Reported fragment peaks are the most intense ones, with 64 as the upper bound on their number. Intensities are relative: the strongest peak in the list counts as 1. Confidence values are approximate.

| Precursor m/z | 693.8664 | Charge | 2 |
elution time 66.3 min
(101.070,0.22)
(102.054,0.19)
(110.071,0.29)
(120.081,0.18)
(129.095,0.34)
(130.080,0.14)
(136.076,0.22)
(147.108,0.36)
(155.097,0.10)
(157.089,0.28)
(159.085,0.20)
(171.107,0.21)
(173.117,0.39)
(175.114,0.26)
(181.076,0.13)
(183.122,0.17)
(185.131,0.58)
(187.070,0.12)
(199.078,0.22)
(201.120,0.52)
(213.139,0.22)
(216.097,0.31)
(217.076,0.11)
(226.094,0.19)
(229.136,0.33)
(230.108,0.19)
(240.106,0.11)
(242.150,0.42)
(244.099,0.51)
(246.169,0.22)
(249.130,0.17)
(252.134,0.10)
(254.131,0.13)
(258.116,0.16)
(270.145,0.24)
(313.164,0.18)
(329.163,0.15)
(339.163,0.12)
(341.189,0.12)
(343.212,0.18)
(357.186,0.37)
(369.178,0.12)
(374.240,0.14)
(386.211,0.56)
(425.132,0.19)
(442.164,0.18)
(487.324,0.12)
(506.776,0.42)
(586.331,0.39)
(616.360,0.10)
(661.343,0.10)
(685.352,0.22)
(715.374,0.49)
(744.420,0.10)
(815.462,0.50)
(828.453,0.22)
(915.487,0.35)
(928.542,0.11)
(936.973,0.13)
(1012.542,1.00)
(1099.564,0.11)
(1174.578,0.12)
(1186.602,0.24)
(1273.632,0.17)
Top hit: ISSSPSIESLPGGR
Assignment confidence: 0.99
Mods: none
Elemental formula: C58H99N17O22
Monoisotopic mass: 1385.7151 Da
Precursor mass error: +2.3 ppm
Bond coverage: 9 of 13
Neutral mass: 1385.718 Da
Fragment ions: 102.05 immonium E | 201.12 b2 | 270.15 b3-H2O | 386.21 y4 | 506.78 y10 2+ | 586.33 y6 | 685.35 precursor-NH3 2+ | 715.37 y7 | 828.45 y8 | 915.49 y9 | 1012.54 y10 | 1099.56 y11 | 1186.60 y12 | 1273.63 y13

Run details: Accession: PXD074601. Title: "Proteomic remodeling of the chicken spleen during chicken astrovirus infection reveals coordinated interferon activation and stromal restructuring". Origin (species): Gallus gallus. Proteins were digested with trypsin. The mass spectrometer used for acquisition was Q Exactive.